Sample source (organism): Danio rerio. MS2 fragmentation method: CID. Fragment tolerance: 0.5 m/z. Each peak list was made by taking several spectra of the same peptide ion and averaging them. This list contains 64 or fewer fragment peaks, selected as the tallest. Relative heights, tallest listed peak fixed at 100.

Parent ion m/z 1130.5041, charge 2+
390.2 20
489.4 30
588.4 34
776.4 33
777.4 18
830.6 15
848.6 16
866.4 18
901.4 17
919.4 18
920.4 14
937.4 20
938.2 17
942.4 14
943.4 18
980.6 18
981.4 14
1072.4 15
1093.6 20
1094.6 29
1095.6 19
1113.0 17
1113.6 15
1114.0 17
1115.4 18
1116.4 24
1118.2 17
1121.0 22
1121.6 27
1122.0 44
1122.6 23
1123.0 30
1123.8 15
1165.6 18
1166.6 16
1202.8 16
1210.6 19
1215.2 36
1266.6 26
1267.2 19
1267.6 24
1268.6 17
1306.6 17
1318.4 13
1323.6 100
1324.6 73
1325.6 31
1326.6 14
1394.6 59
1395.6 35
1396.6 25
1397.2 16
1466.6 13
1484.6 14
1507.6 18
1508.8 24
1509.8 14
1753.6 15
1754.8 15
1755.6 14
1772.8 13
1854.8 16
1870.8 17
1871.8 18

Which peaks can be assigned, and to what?
y3 = 390.2, y4 = 489.4, y5 = 588.4, y7 = 776.4, y7 isotope = 777.4, b9 = 866.4, b10-H2O = 919.4, b10 = 937.4, y19 2+ = 942.4, y9 = 980.6, y10 = 1094.6, y10 isotope = 1095.6, precursor-H2O 2+ = 1121.6, y12 = 1266.6, y13-NH3 = 1306.6, y13 = 1323.6, y13 isotope = 1324.6, y14 = 1394.6, y14 isotope = 1395.6, b16-H2O = 1466.6, b16 = 1484.6, y15 = 1507.6, b20 = 1870.8, b20 isotope = 1871.8

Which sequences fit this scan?
1. GGFDMSSALAGGDNGFGMVVNEK [99%]